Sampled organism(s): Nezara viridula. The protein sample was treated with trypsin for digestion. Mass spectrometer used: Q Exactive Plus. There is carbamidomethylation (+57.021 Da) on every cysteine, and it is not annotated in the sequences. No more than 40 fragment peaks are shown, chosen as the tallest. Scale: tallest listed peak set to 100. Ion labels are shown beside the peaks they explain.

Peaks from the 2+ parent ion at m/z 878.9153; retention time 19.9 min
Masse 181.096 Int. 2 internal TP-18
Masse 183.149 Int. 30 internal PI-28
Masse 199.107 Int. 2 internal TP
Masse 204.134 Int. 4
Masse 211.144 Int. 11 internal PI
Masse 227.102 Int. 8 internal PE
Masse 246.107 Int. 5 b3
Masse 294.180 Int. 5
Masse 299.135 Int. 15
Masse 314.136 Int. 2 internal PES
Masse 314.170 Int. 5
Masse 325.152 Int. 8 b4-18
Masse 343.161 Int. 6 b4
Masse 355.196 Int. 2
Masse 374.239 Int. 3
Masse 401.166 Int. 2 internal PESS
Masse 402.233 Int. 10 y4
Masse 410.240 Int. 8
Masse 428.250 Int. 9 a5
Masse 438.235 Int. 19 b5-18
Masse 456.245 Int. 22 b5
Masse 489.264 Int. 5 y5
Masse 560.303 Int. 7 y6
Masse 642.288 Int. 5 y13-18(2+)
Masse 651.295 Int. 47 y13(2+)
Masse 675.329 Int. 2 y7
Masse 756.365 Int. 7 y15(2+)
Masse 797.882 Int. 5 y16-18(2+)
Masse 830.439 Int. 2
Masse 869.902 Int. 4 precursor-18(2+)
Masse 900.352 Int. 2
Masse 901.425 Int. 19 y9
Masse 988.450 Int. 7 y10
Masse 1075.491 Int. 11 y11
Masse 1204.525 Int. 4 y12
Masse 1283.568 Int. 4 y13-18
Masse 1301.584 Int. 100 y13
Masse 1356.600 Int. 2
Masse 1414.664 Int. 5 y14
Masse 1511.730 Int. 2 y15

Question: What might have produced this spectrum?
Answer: SGTPIPESSPEDASPSAK (almost certain, 99%)

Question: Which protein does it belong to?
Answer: Uncharacterized protein (NEZAVI_LOCUS15399, A0A9P0HUS0), residues 90 to 107.